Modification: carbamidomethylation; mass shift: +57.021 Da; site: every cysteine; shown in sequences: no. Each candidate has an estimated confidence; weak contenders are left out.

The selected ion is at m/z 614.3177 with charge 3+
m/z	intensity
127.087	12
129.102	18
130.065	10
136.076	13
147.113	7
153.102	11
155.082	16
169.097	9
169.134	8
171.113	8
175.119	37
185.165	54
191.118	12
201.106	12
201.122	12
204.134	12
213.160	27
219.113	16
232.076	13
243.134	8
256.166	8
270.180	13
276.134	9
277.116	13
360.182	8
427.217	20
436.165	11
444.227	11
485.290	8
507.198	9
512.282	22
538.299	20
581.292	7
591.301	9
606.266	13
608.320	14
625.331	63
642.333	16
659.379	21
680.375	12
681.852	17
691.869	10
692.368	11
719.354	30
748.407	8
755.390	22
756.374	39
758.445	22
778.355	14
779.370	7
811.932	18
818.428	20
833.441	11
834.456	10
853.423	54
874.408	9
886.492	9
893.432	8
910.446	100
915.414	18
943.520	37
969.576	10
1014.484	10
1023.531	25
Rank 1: LVACFQVIGPMSSIYR
Probability correct: 0.99
Intensity explained: 55%; Bond coverage: 11 of 15; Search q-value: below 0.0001; Source protein: Divalent cation tolerance protein (FRAAL2149, Q0RNT8); Position in protein: 32-47; Species: Frankia alni; Residues the ladder does not order: L1-V2, A3-C4, S13-Y15
Peaks accounted for:
127.09	internal GP-CO
136.08	Y immonium
155.08	internal GP
171.11	internal VA
175.12	y1
185.17	a2
201.12	internal SI
213.16	b2
232.08	internal AC
270.18	internal VIG
276.13	internal FQ
427.22	y7++
436.17	internal CFQ
444.23	b4
538.30	y4
591.30	b5
608.32	parent-H2O+++
625.33	y5
719.35	b6
756.37	y6
818.43	b7
853.42	y7
910.45	y8
1023.53	y9

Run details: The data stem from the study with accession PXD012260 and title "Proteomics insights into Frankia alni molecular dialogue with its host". Biological source: Frankia alni ACN14a. The sample: strain: ACN14a. The digest was prepared with trypsin. The instrument used was Q Exactive.